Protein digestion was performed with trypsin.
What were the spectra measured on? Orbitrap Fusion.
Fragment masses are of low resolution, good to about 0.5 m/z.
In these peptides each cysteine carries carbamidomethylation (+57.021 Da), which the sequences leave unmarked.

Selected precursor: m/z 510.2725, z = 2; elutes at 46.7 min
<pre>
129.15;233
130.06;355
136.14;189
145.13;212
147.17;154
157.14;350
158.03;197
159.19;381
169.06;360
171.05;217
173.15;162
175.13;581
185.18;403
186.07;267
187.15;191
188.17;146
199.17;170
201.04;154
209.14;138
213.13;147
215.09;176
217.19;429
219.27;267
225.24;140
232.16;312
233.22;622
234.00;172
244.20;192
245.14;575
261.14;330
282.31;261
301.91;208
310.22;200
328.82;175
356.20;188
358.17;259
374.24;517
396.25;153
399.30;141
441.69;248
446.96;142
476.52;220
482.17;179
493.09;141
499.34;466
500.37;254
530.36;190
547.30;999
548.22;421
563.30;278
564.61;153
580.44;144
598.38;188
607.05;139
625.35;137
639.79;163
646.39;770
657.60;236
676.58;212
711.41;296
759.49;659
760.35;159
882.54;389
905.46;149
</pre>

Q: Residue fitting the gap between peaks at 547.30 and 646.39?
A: Gap 99.09: valine (V), residue mass 99.07.

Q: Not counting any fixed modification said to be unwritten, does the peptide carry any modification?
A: Yes. Modification(s): oxidation on M1.

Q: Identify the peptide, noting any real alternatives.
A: M[Oxidation]LIVPGSMR (near certain, 99%)

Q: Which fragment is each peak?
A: 157.14 y1-H2O, 175.13 y1, 233.22 a2, 261.14 b2, 356.20 b3-H2O, 374.24 b3, 547.30 y5, 548.22 y5 M+1, 646.39 y6, 759.49 y7, 760.35 y7 M+1